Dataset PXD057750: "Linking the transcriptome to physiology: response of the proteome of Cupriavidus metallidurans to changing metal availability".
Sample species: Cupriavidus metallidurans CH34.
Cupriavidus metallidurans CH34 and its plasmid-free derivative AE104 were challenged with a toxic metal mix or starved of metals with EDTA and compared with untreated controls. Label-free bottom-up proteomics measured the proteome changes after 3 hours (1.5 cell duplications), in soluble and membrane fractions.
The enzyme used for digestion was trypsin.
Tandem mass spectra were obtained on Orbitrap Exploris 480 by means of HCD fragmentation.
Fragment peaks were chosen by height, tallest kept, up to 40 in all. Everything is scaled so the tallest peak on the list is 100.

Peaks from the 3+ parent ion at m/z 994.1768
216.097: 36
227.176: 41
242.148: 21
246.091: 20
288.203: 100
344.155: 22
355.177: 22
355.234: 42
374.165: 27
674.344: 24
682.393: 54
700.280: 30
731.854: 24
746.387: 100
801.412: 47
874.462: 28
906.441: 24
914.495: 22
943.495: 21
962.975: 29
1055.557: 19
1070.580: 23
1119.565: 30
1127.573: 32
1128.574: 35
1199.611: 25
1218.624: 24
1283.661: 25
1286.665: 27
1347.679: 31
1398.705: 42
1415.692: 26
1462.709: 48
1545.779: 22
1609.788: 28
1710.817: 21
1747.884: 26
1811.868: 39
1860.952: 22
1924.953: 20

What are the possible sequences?
LIQSQSTNAILTTFN(+0.98)EVNMKPVM(+15.99)DLR
Estimated confidence: 95%

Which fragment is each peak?
288.203 [y2], 746.387 [y6], 1119.565 [y9], 1218.624 [y10], 1347.679 [y11], 674.344 [y11 2+], 1462.709 [y12], 731.854 [y12 2+], 1609.788 [y13], 1710.817 [y14], 1811.868 [y15], 906.441 [y15 2+], 1924.953 [y16], 962.975 [y16 2+], 227.176 [b2], 355.234 [b3], 943.495 [b9], 682.393 [y6-CH4SO], 1398.705 [y12-CH4SO], 1545.779 [y13-CH4SO], 1860.952 [y16-CH4SO], 216.097 [int. QS], 242.148 [int. IQ], 246.091 [int. NM], 344.155 [int. QSQ], 374.165 [int. STNA]

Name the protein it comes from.
Dihydrolipoyllysine-residue succinyltransferase component of 2-oxoglutarate dehydrogenase complex (sucB, Q1LLP8), residues 206 to 231.

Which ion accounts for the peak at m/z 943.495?
The ion b9 gives the peak at m/z 943.495; it corresponds to the first 9 residues (LIQSQSTNA), charge 1+.

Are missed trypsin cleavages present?
The peptide contains none.